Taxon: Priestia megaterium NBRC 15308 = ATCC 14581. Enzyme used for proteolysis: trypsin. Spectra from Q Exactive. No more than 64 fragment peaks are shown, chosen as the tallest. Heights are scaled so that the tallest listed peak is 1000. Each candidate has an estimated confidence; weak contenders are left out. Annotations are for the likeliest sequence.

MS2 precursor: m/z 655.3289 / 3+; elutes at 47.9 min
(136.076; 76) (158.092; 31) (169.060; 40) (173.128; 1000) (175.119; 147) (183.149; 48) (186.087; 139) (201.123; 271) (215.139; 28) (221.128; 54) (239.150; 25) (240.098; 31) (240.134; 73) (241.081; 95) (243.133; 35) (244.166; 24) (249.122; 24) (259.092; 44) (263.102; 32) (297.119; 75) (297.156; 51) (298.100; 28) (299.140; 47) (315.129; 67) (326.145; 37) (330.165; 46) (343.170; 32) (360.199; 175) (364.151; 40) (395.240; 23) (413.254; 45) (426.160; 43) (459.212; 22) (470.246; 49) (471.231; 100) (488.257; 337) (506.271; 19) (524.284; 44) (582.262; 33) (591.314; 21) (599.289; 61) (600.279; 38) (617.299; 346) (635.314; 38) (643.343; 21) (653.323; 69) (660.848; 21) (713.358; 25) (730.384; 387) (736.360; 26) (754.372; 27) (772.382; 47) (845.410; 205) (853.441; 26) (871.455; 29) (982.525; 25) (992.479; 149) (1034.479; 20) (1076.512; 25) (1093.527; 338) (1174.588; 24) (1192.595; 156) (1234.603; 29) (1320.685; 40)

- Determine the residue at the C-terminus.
  Arginine, symbol R.

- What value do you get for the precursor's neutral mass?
  With 1.00728 as the proton mass, (m/z − 1.00728) × 3 = 1962.965 Da.

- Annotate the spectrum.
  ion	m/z
y(1) +R	175.119
y(3) +GQ	360.199
y(4) +Q	488.257
y(5) +E	617.299
y(6) +I	730.384
y(7) +D	845.410
y(8) +F	992.479
y(9) +T	1093.527
y(10) +V	1192.595
y(11) +K	1320.685
y(11) 2+	660.848
b(2) +SL	201.123
b(3) +E	330.165
b(4) +E	459.212
b(7) +GQK	772.382
b(8) +V	871.455
b(11) +TFD	1234.603
y(1)-NH3	158.092
y(3)-NH3	343.170
y(4)-H2O	470.246
y(4)-NH3	471.231
y(5)-H2O	599.289
y(5)-NH3	600.279
y(6)-NH3	713.358
y(10)-H2O	1174.588
b(7)-H2O	754.372
b(8)-H2O	853.441
a(2)	173.128
int. GQ	186.087
int. LE-CO	215.139
int. TF-CO	221.128
int. EE-H2O	241.081
int. LE	243.133
int. TF	249.122
int. EE	259.092
int. FD	263.102
int. EGQ-H2O	297.119
int. EGQ	315.129
int. TFD	364.151
int. GQKV	413.254

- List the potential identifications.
  SLEEGQKVTFDIEQGQR
ID confidence: 0.99

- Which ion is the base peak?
  The ion observed at m/z 173.128 is a(2). It represents the first 2 residues (SL), charge 1+, minus CO.

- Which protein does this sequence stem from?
  Cold-shock protein (CIB87_15430, A0AA86I8K4), residues 40 to 56 (shared; other genes: 7).